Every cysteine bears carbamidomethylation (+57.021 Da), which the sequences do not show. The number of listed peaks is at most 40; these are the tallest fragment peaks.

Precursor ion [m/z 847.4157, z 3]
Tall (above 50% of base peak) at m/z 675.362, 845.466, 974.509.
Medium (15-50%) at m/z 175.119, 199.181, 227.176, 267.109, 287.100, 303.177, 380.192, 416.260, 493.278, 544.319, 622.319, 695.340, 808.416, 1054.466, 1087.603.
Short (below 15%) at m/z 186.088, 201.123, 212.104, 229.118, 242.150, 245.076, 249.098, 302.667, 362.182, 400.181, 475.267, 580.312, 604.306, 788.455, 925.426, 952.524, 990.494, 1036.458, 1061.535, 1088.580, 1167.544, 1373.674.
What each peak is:
m/z 175.119: y1
m/z 199.181: int(LI-28)
m/z 201.123: int(DL-28)
m/z 227.176: int(LI)
m/z 229.118: int(DL)
m/z 242.150: int(QL)
m/z 245.076: int(DE)
m/z 249.098: b2-18
m/z 267.109: b2
m/z 287.100: int(GND)
m/z 303.177: y2
m/z 362.182: b3-18
m/z 380.192: b3
m/z 400.181: int(LGND)
m/z 416.260: y3
m/z 475.267: b4-18
m/z 493.278: b4
m/z 544.319: y4
m/z 604.306: b5-18
m/z 622.319: b5
m/z 675.362: y5
m/z 808.416: y14^2
m/z 845.466: y7
m/z 925.426: b8
m/z 974.509: y8
m/z 1036.458: b9-18
m/z 1054.466: b9
m/z 1087.603: y9
m/z 1167.544: b10
m/z 1373.674: y12
Assignment: EHLIESTDELGNDLEGIMQLQR
Chance of being right: 99%
Mods: none
Elemental formula: C106H174N30O40S
Calculated monoisotopic mass: 2539.2224 Da
Precursor mass error: +1.1 ppm
Matched intensity: 85%
Cleavages seen: 15 of 21
From protein: Spectrin beta chain (EmuJ_000849000, A0A068YF82)
Protein positions: 967-988
Precursor neutral mass: 2539.225 Da

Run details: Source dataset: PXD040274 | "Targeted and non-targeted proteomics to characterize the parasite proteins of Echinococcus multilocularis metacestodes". Species sampled: Echinococcus multilocularis. Experimental condition: material: metacestode vesicle tissue; method: nanoLC C18, Q Exactive, data-dependent label-free. For digestion, trypsin was used. Which fragmentation method? HCD.